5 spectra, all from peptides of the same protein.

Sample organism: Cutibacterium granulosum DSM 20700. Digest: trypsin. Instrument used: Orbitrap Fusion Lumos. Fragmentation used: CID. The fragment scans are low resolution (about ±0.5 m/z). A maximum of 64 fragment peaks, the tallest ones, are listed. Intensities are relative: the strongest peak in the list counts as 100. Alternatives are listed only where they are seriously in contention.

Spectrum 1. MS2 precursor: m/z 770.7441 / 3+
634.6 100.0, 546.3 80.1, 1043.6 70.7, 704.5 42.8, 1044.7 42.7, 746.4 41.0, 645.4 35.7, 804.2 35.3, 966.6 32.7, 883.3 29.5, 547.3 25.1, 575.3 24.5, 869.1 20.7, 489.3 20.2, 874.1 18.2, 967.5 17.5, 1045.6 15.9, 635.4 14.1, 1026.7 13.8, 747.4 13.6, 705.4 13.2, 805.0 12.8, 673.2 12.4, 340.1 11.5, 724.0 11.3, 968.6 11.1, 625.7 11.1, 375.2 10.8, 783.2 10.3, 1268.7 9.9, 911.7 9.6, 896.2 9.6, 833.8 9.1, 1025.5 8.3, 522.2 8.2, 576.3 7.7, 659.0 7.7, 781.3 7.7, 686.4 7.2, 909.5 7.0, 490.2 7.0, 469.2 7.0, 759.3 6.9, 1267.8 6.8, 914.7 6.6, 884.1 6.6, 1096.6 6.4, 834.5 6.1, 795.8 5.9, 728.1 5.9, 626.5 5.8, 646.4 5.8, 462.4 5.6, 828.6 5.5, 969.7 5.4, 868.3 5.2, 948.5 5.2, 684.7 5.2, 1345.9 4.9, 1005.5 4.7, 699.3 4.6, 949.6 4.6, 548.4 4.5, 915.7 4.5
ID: SKFVIEPLEPGFGYTVGNSLR
Probability correct: 0.99
Labelled peaks: [(634.6, "y12(2+)"), (546.3, "y5"), (1043.6, "b9"), (704.5, "b6"), (1044.7, "b9 isotope"), (746.4, "y7"), (645.4, "y6"), (804.2, "y15(2+)"), (966.6, "y9"), (883.3, "b16(2+)"), (547.3, "y5 isotope"), (575.3, "b5"), (489.3, "y4"), (874.1, "b16-18(2+)"), (967.5, "y9 isotope"), (1026.7, "b9-17"), (747.4, "y7 isotope"), (705.4, "b6 isotope"), (673.2, "b12(2+)"), (375.2, "y3"), (783.2, "b14(2+)"), (911.7, "b17(2+)"), (833.8, "b15(2+)"), (1025.5, "b9-18"), (522.2, "b9(2+)"), (576.3, "b5 isotope"), (686.4, "b6-18"), (909.5, "y8"), (490.2, "y4 isotope"), (1267.8, "y12"), (914.7, "b8"), (1096.6, "y10-17"), (646.4, "y6 isotope"), (462.4, "b4"), (948.5, "y9-18"), (915.7, "b8 isotope")]

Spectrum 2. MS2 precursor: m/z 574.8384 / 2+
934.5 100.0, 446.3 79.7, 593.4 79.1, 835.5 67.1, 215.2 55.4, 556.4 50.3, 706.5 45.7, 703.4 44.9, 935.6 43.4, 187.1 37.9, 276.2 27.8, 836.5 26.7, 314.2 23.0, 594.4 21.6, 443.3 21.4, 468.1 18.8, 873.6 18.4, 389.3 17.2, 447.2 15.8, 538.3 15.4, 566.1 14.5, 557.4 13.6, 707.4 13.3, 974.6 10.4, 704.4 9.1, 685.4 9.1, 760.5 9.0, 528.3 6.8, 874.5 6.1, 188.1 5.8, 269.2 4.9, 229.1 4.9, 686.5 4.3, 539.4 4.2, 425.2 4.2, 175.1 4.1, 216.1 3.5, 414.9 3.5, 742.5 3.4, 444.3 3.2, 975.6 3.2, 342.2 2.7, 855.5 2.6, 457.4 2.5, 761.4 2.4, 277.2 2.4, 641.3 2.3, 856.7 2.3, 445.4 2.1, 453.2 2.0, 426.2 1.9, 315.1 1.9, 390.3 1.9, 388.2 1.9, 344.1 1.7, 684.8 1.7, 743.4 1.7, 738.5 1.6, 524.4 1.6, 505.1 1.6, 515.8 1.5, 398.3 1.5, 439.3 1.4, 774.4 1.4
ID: TLVELFGLTR
Probability correct: 0.99
Labelled peaks: [(934.5, "y8"), (446.3, "y4"), (593.4, "y5"), (835.5, "y7"), (215.2, "b2"), (556.4, "b5"), (706.5, "y6"), (703.4, "b6"), (935.6, "y8 isotope"), (187.1, "a2"), (276.2, "y2"), (836.5, "y7 isotope"), (314.2, "b3"), (594.4, "y5 isotope"), (443.3, "b4"), (468.1, "y8(2+)"), (873.6, "b8"), (389.3, "y3"), (447.2, "y4 isotope"), (538.3, "b5-18"), (566.1, "prec-18(2+)"), (557.4, "b5 isotope"), (707.4, "y6 isotope"), (974.6, "b9"), (704.4, "b6 isotope"), (685.4, "b6-18"), (760.5, "b7"), (528.3, "a5"), (874.5, "b8 isotope"), (686.5, "b6-18 isotope"), (425.2, "b4-18"), (175.1, "y1"), (742.5, "b7-18"), (444.3, "b4 isotope"), (975.6, "b9 isotope"), (855.5, "b8-18"), (761.4, "b7 isotope"), (390.3, "y3 isotope")]

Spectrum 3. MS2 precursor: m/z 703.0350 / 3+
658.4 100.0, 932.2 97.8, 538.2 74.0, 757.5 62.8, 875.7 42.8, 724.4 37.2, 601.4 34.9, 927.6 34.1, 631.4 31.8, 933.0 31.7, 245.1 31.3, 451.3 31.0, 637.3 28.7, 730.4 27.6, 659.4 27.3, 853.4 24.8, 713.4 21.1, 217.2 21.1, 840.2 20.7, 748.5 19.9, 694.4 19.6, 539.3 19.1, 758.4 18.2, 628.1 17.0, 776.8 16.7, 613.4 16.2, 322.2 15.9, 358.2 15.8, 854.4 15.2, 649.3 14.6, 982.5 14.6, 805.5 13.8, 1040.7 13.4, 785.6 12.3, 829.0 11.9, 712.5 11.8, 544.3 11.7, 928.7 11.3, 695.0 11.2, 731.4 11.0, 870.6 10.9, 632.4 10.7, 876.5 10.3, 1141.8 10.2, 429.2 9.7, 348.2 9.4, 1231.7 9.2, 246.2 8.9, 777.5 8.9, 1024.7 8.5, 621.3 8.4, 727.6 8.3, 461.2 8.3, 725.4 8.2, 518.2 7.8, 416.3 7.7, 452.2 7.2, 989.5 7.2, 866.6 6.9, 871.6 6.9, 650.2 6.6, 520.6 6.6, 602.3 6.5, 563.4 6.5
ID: MLIAQRPTLTEESVSEFR
Probability correct: 0.99
Labelled peaks: [(932.2, "y16(2+)"), (538.2, "y4"), (875.7, "y15(2+)"), (724.4, "y6"), (245.1, "b2"), (451.3, "y3"), (637.3, "y5"), (853.4, "y7"), (713.4, "b6"), (840.2, "y14(2+)"), (628.1, "b11(2+)"), (322.2, "y2"), (358.2, "b3"), (854.4, "y7 isotope"), (649.3, "y11(2+)"), (982.5, "y8"), (785.6, "b14(2+)"), (829.0, "b15(2+)"), (429.2, "b4"), (1024.7, "b9"), (725.4, "y6 isotope"), (452.2, "y3 isotope"), (866.6, "y15-18(2+)"), (563.4, "b10(2+)")]

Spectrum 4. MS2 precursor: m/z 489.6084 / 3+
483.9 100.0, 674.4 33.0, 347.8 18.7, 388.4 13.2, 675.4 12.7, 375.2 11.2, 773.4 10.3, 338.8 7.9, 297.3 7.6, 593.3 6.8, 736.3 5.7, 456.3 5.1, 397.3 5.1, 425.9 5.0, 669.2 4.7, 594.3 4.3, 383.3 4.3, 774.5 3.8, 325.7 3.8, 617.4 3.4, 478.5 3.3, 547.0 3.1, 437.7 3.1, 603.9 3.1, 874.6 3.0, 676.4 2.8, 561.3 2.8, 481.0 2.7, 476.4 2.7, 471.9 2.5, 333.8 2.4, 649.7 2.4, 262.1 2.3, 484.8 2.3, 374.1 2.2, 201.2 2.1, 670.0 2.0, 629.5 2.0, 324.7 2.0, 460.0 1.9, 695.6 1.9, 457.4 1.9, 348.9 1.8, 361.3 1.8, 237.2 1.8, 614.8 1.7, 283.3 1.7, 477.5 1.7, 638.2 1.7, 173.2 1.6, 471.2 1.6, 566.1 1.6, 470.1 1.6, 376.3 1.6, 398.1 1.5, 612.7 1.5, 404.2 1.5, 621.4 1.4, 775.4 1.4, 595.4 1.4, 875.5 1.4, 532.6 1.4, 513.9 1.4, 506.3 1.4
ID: REGIHTVGELISR
Probability correct: 0.99
Labelled peaks: [(483.9, "prec-18(3+)"), (674.4, "y6"), (347.8, "b6(2+)"), (388.4, "b7-18(2+)"), (675.4, "y6 isotope"), (375.2, "y3"), (773.4, "y7"), (297.3, "b5(2+)"), (593.3, "b5"), (456.3, "b4"), (397.3, "b7(2+)"), (774.5, "y7 isotope"), (617.4, "y5"), (547.0, "b10(2+)"), (874.6, "y8"), (262.1, "y2"), (457.4, "b4 isotope"), (376.3, "y3 isotope"), (875.5, "y8 isotope")]

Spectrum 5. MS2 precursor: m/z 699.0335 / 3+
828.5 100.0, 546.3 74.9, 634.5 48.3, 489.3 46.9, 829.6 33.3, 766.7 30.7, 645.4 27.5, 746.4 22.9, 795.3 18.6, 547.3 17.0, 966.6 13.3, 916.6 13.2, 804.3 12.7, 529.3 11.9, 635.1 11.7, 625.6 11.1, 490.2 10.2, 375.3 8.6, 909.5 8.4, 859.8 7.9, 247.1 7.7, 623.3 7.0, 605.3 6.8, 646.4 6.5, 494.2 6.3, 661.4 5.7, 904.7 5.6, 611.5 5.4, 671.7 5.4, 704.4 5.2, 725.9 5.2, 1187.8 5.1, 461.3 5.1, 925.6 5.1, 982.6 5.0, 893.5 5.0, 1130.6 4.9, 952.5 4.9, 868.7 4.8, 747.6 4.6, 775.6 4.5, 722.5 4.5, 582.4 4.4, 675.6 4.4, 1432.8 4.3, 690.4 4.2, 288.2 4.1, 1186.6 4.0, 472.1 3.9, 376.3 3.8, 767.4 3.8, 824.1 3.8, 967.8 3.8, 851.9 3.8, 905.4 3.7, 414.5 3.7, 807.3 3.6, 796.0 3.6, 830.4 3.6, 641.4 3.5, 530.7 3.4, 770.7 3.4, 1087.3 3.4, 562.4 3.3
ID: FVIEPLEPGFGYTVGNSLR
Probability correct: 0.99
Labelled peaks: [(828.5, "b7"), (546.3, "y5"), (634.5, "y12(2+)"), (489.3, "y4 or b4"), (829.6, "b7 isotope"), (766.7, "b14-18(2+)"), (645.4, "y6"), (746.4, "y7"), (547.3, "y5 isotope"), (966.6, "y9"), (804.3, "y15(2+) or b15(2+)"), (529.3, "y5-17"), (625.6, "y12-18(2+)"), (375.3, "y3"), (909.5, "y8"), (247.1, "b2"), (646.4, "y6 isotope"), (725.9, "b13(2+)"), (461.3, "a4"), (925.6, "b8"), (982.6, "b9"), (775.6, "b14(2+)"), (675.6, "b12(2+)"), (1432.8, "b13-18"), (288.2, "y2"), (1186.6, "b11")]

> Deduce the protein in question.
DNA-directed RNA polymerase subunit alpha (rpoA, U1ETJ2).

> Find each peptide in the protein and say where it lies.
MLIAQRPTLTEESVSEFR (1-18), SKFVIEPLEPGFGYTVGNSLR (19-39), FVIEPLEPGFGYTVGNSLR (21-39), TLVELFGLTR (214-223), REGIHTVGELISR (266-278).

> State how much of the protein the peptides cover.
Coverage: 62 of 345 residues, 18%.